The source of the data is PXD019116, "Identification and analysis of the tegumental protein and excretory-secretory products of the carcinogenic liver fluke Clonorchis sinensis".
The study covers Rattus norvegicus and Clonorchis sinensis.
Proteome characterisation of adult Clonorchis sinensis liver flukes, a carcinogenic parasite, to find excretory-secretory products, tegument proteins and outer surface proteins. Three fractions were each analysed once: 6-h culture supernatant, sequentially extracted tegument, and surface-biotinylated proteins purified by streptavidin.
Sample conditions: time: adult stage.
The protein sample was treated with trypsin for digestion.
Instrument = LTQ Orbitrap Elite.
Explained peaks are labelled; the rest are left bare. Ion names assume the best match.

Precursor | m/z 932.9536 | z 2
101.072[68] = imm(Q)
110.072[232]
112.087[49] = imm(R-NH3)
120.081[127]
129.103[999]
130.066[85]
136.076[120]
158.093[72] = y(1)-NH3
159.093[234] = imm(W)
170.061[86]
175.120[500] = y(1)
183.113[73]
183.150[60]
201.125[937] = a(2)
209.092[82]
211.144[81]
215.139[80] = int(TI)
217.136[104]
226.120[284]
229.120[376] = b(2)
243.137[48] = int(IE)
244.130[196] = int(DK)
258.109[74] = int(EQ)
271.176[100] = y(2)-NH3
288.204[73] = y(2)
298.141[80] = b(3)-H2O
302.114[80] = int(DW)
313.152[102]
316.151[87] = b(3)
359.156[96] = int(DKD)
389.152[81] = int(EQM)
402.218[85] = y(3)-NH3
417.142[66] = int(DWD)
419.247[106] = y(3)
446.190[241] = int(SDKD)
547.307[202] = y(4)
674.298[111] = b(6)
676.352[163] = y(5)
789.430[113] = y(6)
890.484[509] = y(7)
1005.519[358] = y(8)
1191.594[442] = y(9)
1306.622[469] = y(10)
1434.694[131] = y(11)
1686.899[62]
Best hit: DLSDKDWDTIEQMIR
Match confidence: 99%
Formula: C79H125N21O29S | Precursor error: +13.6 ppm | Share of listed intensity explained: 71% | Bond coverage: 13 of 14 | Measured neutral mass: 1863.893 Da | Residues the ladder does not order: D1-L2